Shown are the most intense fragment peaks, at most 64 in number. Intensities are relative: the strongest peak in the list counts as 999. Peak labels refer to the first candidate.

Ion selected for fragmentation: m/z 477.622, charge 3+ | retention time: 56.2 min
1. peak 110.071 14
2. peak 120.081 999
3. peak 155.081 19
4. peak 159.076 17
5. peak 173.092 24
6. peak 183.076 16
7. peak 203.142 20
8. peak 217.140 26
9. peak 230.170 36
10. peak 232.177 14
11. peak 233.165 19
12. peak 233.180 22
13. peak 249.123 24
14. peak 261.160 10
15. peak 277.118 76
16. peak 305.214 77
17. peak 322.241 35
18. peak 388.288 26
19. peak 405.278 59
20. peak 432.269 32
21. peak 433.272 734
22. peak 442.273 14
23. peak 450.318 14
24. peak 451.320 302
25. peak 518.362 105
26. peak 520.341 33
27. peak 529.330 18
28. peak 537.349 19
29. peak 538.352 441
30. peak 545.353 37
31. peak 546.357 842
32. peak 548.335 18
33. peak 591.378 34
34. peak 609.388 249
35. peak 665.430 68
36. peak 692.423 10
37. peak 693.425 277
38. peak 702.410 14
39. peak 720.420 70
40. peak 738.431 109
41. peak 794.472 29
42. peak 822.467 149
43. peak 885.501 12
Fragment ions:
120.081	immonium F
159.076	AS internal
233.165	LF-CO internal
249.123	FE-CO internal
261.160	LF internal
277.118	FE internal
305.214	tag ion
405.278	a1
433.272	b1
451.320	y1
518.362	a2
520.341	y2-H2O
529.330	b2-NH3
538.352	y2
546.357	b2
591.378	y3-H2O
609.388	y3
665.430	a3
693.425	b3
720.420	y4-H2O
738.431	y4
794.472	a4
822.467	b4
885.501	y5
Putative peptide: (+304.21)-QLFEASK(+304.21) (confident, 99%)
Modified residues: a TMTpro tag on the N-terminus and a TMTpro tag on K7; Elemental formula: C53[13C]14H109N11[15N]4O18; Monoisotopic mass: 1429.8426 Da; Intensity explained: 92%; Bond coverage: 6 of 6

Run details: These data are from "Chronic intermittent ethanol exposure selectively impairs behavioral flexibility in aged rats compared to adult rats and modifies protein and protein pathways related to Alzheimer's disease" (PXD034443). Biological source: Rattus norvegicus. Sample conditions: material: hippocampus; time: aged (70 weeks old at start); tmt mix: ethanol gavage and water gavage rats; fraction: 10. Cleaved with trypsin. Spectra were acquired on Q Exactive HF.